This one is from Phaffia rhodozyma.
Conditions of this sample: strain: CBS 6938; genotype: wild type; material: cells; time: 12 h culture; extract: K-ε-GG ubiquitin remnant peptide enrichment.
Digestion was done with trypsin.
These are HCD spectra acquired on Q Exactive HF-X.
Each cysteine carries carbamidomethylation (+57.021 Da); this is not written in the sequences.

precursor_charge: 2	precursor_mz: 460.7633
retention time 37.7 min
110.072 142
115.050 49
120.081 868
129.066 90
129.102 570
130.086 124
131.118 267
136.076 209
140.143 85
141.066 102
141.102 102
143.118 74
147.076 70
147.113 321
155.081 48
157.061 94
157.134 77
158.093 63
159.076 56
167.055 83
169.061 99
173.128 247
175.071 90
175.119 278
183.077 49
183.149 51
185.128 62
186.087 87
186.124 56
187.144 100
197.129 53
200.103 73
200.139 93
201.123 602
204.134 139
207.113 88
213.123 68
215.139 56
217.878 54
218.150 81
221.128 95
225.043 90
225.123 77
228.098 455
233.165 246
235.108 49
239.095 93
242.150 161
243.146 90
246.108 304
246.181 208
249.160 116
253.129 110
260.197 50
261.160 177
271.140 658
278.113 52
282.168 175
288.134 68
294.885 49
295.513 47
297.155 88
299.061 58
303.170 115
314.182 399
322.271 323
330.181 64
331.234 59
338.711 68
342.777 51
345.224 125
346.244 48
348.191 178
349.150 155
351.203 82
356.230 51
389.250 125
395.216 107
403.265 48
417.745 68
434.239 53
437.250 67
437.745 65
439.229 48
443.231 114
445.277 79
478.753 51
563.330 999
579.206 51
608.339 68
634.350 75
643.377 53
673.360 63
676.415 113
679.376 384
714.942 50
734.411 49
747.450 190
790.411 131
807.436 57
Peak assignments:
- 147.113: y1
- 218.150: y2
- 331.234: y3
- 445.277: y4
- 608.339: y5
- 679.376: y6
- 807.436: y7
- 242.150: b2
- 129.102: y1-18
- 130.086: y1-17
- 200.139: y2-18
- 201.123: y2-17
- 790.411: y7-17
- 225.123: b2-17
- 136.076: Imm-Y
Likeliest peptide: LQAYNLAK
Match confidence: high
Elemental formula: C42H69N11O12 | Precursor error: -0.7 ppm | Matched intensity: 21% | Protein match: Vacuolar H-ATPase V1 sector, subunit C (A0A0F7SUN0) | Residues: 150-157